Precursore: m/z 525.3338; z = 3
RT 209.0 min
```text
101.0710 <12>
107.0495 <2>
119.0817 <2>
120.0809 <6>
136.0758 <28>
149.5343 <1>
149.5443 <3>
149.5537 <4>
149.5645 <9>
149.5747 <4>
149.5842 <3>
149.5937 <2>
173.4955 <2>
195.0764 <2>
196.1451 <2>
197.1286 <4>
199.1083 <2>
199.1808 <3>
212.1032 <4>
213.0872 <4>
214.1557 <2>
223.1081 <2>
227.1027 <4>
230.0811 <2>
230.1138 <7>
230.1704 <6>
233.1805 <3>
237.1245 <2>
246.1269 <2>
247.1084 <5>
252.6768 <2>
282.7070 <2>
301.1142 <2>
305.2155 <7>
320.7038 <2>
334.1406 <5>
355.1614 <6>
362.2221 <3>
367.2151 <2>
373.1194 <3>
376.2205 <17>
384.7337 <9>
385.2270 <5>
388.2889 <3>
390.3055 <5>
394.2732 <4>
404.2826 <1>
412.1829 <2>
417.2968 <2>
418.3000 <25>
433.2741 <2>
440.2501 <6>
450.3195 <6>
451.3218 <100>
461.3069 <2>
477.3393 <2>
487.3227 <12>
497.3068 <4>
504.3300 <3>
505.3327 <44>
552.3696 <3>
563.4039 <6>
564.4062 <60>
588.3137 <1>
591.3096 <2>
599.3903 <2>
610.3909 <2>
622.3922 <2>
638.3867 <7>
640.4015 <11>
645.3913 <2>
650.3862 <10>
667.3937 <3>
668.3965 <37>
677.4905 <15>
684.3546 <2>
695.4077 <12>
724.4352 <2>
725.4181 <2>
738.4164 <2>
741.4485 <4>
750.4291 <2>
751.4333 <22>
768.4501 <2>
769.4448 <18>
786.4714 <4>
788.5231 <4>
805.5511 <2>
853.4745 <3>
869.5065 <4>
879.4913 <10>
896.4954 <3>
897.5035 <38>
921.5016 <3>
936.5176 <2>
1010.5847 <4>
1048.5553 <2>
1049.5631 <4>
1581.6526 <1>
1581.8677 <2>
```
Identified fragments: y1 +K[TMTpro] (451.3218); y2 +L (564.4062); y2^2+ (282.7070); y3 +L (677.4905); y4 +Q (805.5511); b1 +[TMTpro]-L (418.3000); b2 +S (505.3327); b3 +Y (668.3965); b4 +T (769.4448); b5 +Q (897.5035); b6 +L (1010.5847); y4-17 (788.5231); b2-18 (487.3227); b3-18 (650.3862); b4-18 (751.4333); b5-18 (879.4913); a1 (390.3055); a2 (477.3393); a3 (640.4015); a4 (741.4485); a5 (869.5065); TQ-18 internal (212.1032); TQ internal (230.1138); immonium Q (101.0710); immonium Y (136.0758); whole tag (305.2155)
Ranked matches:
1. [TMTpro]-LSYTQLLK[TMTpro], probability 0.99
Modifications: a TMTpro tag on the N-terminus and a TMTpro tag on K8
Share of listed intensity explained: 66%
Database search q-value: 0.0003
From protein: Plectin (Plec, Q9QXS1)
Location: 3999-4006
Taxon: Mus musculus
Precursor neutral mass: 1572.980 Da

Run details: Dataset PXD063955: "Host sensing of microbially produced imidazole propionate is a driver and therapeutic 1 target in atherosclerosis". The analysed material came from Mus musculus. Digestion protease: trypsin. Acquired on Orbitrap Fusion with HCD.